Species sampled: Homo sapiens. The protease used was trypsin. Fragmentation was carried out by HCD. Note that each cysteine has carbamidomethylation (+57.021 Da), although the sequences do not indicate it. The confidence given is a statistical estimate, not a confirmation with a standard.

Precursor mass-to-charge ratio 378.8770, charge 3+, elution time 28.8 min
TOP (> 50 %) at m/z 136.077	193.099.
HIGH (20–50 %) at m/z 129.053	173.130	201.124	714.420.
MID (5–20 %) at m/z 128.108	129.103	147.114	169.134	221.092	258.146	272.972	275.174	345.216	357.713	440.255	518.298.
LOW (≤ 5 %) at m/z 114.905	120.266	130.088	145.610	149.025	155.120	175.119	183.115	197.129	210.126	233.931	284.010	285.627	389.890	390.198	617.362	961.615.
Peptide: GYVTPVKN(+0.98)QK [0.95]
Molecular formula: C51H83N13O16
Bond coverage: 7 of 9
Observed mass: 1133.609 Da
Order taken from the database: G1-Y2, V3-T4
Fragment assignments: 193.099: a2, 136.077: imm Y, 714.420: y6, 173.130: internal VT-CO, 201.124: internal VT, 129.103: y1-H2O, 440.255: internal PVKN(+0.98), 275.174: y2, 258.146: y2-NH3, 169.134: internal PV-CO, 518.298: y4, 147.114: y1, 221.092: b2, 357.713: y6^2, 390.198: y3, 617.362: y5, 197.129: internal PV, 130.088: y1-NH3, 183.115: internal VT-H2O